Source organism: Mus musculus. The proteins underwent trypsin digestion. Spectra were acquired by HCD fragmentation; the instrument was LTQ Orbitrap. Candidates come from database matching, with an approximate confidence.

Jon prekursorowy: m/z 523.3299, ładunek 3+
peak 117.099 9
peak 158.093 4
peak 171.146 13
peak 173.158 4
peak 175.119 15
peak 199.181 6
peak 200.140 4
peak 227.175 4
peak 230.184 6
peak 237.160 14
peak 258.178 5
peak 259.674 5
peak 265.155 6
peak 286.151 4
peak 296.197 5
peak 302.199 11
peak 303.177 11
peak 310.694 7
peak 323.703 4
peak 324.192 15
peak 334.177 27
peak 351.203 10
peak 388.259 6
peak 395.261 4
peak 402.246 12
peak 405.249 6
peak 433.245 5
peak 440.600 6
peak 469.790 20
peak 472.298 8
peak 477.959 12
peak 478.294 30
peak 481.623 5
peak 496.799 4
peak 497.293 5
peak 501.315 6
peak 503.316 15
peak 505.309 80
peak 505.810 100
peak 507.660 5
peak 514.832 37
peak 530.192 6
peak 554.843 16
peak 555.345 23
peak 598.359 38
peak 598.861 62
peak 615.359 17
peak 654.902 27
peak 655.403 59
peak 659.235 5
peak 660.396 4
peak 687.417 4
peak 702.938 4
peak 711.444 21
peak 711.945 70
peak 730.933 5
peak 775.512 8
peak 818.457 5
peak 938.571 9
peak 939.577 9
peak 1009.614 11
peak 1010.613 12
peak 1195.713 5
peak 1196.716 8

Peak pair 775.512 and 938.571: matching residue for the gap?
Here the gap is 163.059, a match for tyrosine (Y) with its residue mass of 163.063.

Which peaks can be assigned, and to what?
175.119 is y1 +R | 303.177 is y3 +GA | 402.246 is y4 +V | 501.315 is y5 +V | 615.359 is y6 +N | 775.512 is y7 +K(+32.06) | 388.259 is y7^2 | 938.571 is y8 +Y | 469.790 is y8^2 | 1009.614 is y9 +A | 505.309 is y9^2 | 554.843 is y10^2 +V | 1195.713 is y11 +S | 598.359 is y11^2 | 654.902 is y12^2 +L | 711.444 is y13^2 +L | 158.093 is y1-17 | 286.151 is y3-17 | 496.799 is y9-17^2 | 334.177 is VAY internal | 395.261 is AYK(+32.06) internal | 505.810 is y9^2 M+1 | 555.345 is y10^2 M+1 | 939.577 is y8 M+1 | 1010.613 is y9 M+1

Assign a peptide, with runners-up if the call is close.
1) (+32.06)-NLLSVAYK(+32.06)NVVGAR (prob. 0.90)